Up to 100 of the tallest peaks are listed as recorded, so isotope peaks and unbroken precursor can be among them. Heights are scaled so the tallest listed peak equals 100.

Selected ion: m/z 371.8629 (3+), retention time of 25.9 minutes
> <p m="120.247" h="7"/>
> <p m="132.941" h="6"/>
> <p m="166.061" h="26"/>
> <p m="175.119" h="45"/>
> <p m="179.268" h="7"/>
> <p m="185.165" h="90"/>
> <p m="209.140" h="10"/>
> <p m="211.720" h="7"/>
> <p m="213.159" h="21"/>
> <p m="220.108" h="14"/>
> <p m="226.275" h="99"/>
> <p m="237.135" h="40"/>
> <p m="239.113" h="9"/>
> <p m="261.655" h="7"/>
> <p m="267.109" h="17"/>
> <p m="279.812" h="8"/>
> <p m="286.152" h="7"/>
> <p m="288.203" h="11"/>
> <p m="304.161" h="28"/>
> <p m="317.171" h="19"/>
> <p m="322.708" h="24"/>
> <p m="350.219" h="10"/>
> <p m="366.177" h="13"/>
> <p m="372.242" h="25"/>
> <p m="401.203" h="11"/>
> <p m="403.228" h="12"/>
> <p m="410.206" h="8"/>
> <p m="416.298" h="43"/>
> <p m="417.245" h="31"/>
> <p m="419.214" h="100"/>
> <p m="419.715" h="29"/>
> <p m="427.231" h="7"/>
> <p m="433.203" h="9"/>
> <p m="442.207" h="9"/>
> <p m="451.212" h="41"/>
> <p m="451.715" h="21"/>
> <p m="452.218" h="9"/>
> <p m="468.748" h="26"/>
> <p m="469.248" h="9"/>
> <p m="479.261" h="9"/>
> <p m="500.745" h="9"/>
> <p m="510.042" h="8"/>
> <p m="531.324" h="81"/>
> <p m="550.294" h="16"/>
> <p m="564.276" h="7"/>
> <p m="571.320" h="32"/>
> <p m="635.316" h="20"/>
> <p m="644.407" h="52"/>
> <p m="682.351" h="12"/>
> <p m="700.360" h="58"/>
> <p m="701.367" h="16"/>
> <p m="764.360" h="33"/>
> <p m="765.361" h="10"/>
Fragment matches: y1 = 175.119 | y2 = 304.161 | y3 = 417.245 | y4 = 564.276 | y5 = 635.316 | y6 = 764.360 | y7(2+) = 451.212 | y8(2+) = 500.745 | b2 = 213.159 | b3 = 350.219 | b4 = 479.261 | b5 = 550.294 | y2-H2O = 286.152 | y5-CH4SO = 571.320 | y6-CH4SO = 700.360 | y7-CH4SO(2+) = 419.214 | y7-H2O(2+) = 442.207 | y8-CH4SO(2+) = 468.748 | a2 = 185.165 | internal VHE = 366.177 | y7-CH4SO(2+) isotope = 419.715 | y7(2+) isotope = 451.715 | y7(2+) 2nd isotope = 452.218 | y8-CH4SO(2+) isotope = 469.248 | y6-CH4SO isotope = 701.367 | y6 isotope = 765.361
ID: IVHEAM(ox)IER (high, 99%)
Modifications: oxidation on M6 | Matched intensity: 55% | Bond coverage: 8 of 8 | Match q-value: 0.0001 | Organism: Chlamydomonas reinhardtii | Observed mass: 1112.567 Da

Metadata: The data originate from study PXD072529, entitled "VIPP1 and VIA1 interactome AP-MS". The study covers Synechocystis sp. PCC 6803 and Chlamydomonas reinhardtii. Protein cleavage by trypsin. The peptide ions were fragmented by HCD.